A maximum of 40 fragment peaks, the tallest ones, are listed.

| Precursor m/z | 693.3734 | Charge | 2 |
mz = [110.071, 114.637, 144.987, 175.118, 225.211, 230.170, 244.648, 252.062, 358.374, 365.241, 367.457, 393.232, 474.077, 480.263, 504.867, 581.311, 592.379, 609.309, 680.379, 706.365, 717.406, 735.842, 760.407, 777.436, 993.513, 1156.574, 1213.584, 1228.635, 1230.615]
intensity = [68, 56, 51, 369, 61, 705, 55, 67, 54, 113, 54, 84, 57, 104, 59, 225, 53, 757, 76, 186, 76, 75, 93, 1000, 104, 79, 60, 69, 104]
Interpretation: [+229.1629]-YSEPPHGLTR
Reliability: 0.98
Other candidates: -
Formula: C59[13C]4H97N16[15N]O18
Observed mass: 1384.732 Da
Peak identities:
m/z 110.071: Imm-H
m/z 175.118: y1
m/z 230.170: cleaved tag
m/z 365.241: a1
m/z 393.232: b1
m/z 480.263: b2
m/z 581.311: a3
m/z 609.309: b3
m/z 680.379: y6
m/z 706.365: b4
m/z 760.407: y7-NH3
m/z 777.436: y7
m/z 993.513: y9

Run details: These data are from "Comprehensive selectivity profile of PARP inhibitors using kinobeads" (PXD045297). The biological source of the sample is Homo sapiens. Cleavage enzyme: trypsin.